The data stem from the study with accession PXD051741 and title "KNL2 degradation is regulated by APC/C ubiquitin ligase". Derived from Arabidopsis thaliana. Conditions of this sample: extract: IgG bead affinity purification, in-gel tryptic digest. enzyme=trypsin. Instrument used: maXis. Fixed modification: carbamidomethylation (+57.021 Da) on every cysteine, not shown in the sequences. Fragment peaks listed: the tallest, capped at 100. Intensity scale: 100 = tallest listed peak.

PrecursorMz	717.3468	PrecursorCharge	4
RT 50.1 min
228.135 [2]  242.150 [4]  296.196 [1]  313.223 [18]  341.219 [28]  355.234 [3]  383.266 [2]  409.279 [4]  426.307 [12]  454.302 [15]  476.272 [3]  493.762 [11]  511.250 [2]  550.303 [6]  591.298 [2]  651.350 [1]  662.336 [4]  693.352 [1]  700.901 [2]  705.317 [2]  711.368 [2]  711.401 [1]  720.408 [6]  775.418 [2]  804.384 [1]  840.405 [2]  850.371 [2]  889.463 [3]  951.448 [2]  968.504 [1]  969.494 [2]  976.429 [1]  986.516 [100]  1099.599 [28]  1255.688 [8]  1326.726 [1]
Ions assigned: {"y5": 651.350}
Possible peptides:
1) NSVCHSATIYANAIM[Oxidation]HAGTTVDTFLR	60%
2) something unlisted	40%
Precursor neutral mass: 2865.358 Da